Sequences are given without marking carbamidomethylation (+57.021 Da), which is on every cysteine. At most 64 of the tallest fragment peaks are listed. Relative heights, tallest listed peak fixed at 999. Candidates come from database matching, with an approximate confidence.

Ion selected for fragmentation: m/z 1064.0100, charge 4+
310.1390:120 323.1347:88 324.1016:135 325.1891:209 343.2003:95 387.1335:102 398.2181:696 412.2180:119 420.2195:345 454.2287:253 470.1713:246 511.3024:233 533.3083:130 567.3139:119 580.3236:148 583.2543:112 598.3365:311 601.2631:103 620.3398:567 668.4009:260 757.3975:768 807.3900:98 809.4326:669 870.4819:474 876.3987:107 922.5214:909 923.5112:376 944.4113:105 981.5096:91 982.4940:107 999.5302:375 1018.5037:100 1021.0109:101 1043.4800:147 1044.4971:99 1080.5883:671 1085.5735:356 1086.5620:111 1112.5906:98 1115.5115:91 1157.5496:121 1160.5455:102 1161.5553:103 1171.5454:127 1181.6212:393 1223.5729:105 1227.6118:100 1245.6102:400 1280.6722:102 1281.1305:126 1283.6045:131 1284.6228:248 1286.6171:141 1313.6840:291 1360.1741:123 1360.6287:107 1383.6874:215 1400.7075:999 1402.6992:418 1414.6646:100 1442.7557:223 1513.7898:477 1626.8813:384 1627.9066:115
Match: IHFISPNIYCCGAGTAADTDMTTQLISSNLELHSLSTGR at M+1
Estimated probability: 90%
Mods: only the fixed ones | Taxon: Homo sapiens | Precursor neutral mass: 4252.011 Da (M+1 peak) | Order not shown by the fragments: I1-F3, P6-N7, C11-A13, G14-T15, A16-Q24, S28-N29, S36-R39
Ions assigned: y4 at 420.2195, y5 at 533.3083, y6 at 620.3398, y7 at 757.3975, y8 at 870.4819, y9 at 999.5302, y10 at 1112.5906, y12 at 1313.6840, y13 at 1400.7075, y14 at 1513.7898, y15 at 1626.8813, y24 2+ at 1281.1305, y26 2+ at 1360.1741, b3 at 398.2181, b4 at 511.3024, b5 at 598.3365, b7 at 809.4326, b8 at 922.5214, b9 at 1085.5735, b10 at 1245.6102, y9-H2O at 981.5096, y9-NH3 at 982.4940, y13-NH3 at 1383.6874, b5-H2O at 580.3236, b10-H2O at 1227.6118, int. YC at 324.1016, int. PNI at 325.1891, int. TQL at 343.2003, int. ISPN at 412.2180

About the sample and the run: Organism of origin: Homo sapiens. Sample details: material: colon mucosa biopsy (sigmoid); clinical group: healthy control; method: nanoLC C18, Q Exactive Plus, positive DDA, label-free. Protease for the digest: trypsin. Peptide fragmentation: HCD.